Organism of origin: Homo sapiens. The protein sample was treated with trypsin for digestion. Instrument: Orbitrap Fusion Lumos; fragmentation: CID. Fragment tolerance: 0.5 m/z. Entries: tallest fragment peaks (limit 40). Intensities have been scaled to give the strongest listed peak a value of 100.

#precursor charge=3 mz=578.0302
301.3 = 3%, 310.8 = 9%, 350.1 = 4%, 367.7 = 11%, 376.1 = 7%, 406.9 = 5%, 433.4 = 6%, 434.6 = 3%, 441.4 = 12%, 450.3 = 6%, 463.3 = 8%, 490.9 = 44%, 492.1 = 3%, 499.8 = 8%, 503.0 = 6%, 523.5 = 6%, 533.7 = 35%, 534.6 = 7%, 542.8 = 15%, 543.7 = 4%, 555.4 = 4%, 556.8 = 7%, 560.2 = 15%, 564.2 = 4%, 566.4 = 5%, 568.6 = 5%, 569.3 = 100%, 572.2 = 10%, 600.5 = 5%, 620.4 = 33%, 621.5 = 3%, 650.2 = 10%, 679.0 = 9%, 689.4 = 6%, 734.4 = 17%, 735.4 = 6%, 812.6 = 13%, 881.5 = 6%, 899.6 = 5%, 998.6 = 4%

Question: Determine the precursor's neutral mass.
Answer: Applying (m/z − 1.00728) × 3 yields 1731.069 Da.

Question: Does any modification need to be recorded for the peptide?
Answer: Yes (a TMT 6/10/11-plex tag on the N-terminus and a TMT 6/10/11-plex tag on K12).

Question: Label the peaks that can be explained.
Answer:
376.1  y1 +K(tmt)
523.5  y2 +F
620.4  y3 +P
310.8  y3 2+
734.4  y4 +N
367.7  y4 2+
812.6  b6
406.9  b6 2+
899.6  b7 +S
450.3  b7 2+
998.6  b8 +V
499.8  b8 2+
556.8  b9 2+ +N
679.0  b11 2+ +PF
441.4  b7-H2O 2+
490.9  b8-H2O 2+
572.2  precursor-H2O 3+
621.5  y3 isotope
735.4  y4 isotope

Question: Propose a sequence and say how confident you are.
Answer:
#1 (tmt)-IGSVLISVNPFK(tmt) (firm, 99%)